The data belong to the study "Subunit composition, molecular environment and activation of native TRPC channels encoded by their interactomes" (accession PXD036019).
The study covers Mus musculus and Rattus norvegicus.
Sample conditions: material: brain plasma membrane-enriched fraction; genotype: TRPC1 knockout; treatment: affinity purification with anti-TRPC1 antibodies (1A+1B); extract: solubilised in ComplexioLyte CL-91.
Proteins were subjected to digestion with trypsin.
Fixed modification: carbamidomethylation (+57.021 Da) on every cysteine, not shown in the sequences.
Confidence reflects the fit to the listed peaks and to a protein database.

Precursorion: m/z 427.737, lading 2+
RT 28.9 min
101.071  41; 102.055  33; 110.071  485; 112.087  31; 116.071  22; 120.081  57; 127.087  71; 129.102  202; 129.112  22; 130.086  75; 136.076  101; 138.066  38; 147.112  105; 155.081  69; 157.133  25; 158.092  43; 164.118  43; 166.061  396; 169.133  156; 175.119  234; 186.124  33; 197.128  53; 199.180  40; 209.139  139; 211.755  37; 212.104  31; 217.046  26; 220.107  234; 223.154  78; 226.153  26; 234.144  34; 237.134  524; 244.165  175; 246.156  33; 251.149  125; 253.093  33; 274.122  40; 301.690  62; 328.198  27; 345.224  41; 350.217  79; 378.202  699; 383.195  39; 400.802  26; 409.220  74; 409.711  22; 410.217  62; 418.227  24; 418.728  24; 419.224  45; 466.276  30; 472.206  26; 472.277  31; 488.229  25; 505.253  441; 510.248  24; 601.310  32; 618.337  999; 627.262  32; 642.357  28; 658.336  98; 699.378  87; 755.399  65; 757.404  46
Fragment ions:
110.071,imm H
112.087,imm R-NH3
129.112,imm R
158.092,y(1)-NH3+
175.119,y(1)+
209.139,a(2)+
223.154,internal-HL-CO
237.134,b(2)+
246.156,y(2)+
251.149,internal-HL
274.122,internal-LC
328.198,y(3)-NH3+
345.224,y(3)+
350.217,b(3)+
378.202,y(6)++
418.728,precursor-H2O++
419.224,precursor-NH3++
488.229,y(4)-NH3+
505.253,y(4)+
510.248,b(4)+
601.310,y(5)-NH3+
618.337,y(5)+
755.399,y(6)+
Leading candidate: VHLCVAR
Confidence in the match: 0.99
Mods: only the fixed ones; Elemental formula: C36H63N13O9S; Monoisotopic mass: 853.4592 Da; Cleavages seen: 6 of 6; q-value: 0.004; Precursor neutral mass: 853.459 Da